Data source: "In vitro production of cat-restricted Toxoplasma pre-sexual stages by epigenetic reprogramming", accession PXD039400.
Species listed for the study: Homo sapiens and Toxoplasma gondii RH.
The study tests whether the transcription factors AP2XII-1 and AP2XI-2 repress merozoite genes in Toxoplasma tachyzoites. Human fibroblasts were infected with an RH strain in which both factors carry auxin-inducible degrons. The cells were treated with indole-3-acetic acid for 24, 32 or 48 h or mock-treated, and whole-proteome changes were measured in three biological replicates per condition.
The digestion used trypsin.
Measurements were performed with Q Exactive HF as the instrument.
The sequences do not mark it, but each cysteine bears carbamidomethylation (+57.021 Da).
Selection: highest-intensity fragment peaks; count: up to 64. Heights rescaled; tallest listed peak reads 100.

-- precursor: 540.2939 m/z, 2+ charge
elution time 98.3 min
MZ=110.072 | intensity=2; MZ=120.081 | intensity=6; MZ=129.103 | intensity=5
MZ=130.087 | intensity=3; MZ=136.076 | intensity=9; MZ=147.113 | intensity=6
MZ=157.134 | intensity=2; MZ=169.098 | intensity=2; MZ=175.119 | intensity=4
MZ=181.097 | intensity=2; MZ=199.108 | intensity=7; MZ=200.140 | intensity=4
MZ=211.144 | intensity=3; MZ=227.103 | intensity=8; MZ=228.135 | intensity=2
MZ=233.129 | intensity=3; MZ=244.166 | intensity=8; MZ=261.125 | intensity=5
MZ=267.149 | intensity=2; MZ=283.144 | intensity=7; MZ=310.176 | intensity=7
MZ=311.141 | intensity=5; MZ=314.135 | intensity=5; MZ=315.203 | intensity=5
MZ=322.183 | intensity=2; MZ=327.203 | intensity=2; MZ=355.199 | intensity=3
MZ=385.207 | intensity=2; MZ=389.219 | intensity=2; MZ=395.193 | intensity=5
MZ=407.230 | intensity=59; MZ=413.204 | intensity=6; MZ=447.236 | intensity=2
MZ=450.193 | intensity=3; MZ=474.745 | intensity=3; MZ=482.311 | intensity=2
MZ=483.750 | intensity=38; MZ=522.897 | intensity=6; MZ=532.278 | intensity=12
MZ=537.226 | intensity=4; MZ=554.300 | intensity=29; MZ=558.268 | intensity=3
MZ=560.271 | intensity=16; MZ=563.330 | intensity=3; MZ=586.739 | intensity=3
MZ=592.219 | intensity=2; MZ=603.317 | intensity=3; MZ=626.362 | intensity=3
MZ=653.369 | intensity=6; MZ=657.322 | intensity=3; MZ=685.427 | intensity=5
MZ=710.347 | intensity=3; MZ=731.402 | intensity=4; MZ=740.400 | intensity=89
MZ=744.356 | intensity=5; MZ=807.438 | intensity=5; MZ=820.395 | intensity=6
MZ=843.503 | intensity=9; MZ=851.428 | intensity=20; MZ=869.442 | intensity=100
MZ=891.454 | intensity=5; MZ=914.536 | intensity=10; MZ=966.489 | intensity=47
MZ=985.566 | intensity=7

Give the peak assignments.
120.081: imm. F
129.103: y(1)-18
130.087: y(1)-17
136.076: imm. Y
147.113: y(1)
199.108: internal PE-28
211.144: b(2)
227.103: internal PE
233.129: internal PY-28
261.125: internal PY
310.176: y(2)
314.135: internal PES
389.219: y(3)-18
407.230: y(3)
413.204: internal PESV
474.745: y(8)-18^2
483.750: y(8)^2
554.300: y(4)
560.271: internal PESVF
653.369: y(5)
657.322: internal PESVFP
740.400: y(6)
851.428: y(7)-18
869.442: y(7)
966.489: y(8)

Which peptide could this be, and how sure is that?
LPESVFPYK
Posterior probability: 99%

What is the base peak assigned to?
m/z 869.442 is assigned as y(7), that is, the last 7 residues (ESVFPYK), charge 1+.

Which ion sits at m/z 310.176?
m/z 310.176 = y(2); the last 2 residues (YK), charge 1+.

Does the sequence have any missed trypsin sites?
The peptide contains none.